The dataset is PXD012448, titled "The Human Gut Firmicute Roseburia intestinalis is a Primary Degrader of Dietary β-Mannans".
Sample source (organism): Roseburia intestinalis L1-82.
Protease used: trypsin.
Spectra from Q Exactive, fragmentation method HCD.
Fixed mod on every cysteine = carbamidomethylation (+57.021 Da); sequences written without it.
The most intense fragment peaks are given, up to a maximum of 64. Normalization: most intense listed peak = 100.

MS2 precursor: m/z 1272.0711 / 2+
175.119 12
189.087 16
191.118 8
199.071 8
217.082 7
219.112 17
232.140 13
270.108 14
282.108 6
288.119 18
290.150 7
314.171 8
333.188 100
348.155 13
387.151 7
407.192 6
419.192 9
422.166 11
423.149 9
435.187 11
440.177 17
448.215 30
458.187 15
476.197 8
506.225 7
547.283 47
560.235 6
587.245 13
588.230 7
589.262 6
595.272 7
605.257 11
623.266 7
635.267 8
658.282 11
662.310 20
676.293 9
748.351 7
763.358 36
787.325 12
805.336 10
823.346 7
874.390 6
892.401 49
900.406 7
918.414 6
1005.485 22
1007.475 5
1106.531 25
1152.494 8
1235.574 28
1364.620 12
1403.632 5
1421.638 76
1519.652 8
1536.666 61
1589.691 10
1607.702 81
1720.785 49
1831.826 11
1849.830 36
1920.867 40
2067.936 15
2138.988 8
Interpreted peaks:
175.119 → y1+ +R
232.140 → y2+ +G
333.188 → y3+ +T
448.215 → y4+ +D
547.283 → y5+ +V
662.310 → y6+ +D
763.358 → y7+ +T
892.401 → y8+ +E
1005.485 → y9+ +I
1106.531 → y10+ +T
1235.574 → y11+ +E
1364.620 → y12+ +E
1421.638 → y13+ +G
1536.666 → y14+ +D
1607.702 → y15+ +A
1720.785 → y16+ +L
1849.830 → y17+ +E
1920.867 → y18+ +A
2067.936 → y19+ +F
2138.988 → y20+ +A
189.087 → b2+ +ST
476.197 → b5+ +N[+0.9840]TA
623.266 → b6+ +F
823.346 → b8+ +AE
1007.475 → b10+ +LA
874.390 → y8-H2O+
1403.632 → y13-H2O+
1589.691 → y15-H2O+
1831.826 → y17-H2O+
387.151 → b4-H2O+
458.187 → b5-H2O+
605.257 → b6-H2O+
676.293 → b7-H2O+
805.336 → b8-H2O+
918.414 → b9-H2O+
595.272 → a6+
191.118 → int(AF-CO)
199.071 → int(TN[+0.9840]-H2O)
217.082 → int(TN[+0.9840])
219.112 → int(AF)
270.108 → int(N[+0.9840]TA-H2O)
288.119 → int(N[+0.9840]TA)
290.150 → int(AFA)
314.171 → int(AEL)
348.155 → int(FAE)
419.192 → int(AFAE)
435.187 → int(N[+0.9840]TAF)
Candidate sequences:
#1 STN[+0.9840]TAFAELADGEETIETDVDTGR (0.98)
Precursor error: +3.2 ppm; Intensity explained: 87%; Protein match: Uncharacterized protein (RIL182_01434, C7GGY8); Residues: 115-138; Species: Roseburia intestinalis